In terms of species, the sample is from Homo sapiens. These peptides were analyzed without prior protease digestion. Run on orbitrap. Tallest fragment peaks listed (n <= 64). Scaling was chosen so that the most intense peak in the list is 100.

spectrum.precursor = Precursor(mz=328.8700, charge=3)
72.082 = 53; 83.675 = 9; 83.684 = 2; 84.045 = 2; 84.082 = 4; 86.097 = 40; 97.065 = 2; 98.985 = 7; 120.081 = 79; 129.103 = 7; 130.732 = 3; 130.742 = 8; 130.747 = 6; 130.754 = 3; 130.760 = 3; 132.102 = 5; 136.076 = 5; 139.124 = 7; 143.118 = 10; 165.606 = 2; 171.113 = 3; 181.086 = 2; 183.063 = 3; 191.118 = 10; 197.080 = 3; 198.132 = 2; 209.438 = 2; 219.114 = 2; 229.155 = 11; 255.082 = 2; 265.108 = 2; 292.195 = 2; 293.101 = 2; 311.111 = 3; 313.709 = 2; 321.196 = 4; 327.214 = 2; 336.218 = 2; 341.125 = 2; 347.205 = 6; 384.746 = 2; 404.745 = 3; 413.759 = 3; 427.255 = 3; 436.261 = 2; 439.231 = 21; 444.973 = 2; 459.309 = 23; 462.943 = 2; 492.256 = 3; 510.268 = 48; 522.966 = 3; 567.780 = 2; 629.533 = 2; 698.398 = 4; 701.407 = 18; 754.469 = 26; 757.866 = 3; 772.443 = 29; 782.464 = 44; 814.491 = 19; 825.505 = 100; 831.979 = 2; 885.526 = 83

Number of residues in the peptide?
9 residues in total.

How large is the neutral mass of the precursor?
Taking the proton mass 1.00728 off the m/z and then multiplying by 3 gives 983.588 Da.

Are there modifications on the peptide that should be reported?
No modifications to list.

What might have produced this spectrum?
VAIGRREAL
How sure: 0.98
Competing matches: n/a

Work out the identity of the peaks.
immonium V (72.082); immonium E-H2O (84.045); immonium L/I (86.097); y1 (132.102); a2 (143.118); b2 (171.113); b6++ (327.214); b8++ (427.255); y6 (701.407); a7 (754.469); b7 (782.464); y7 (814.491); y8 (885.526)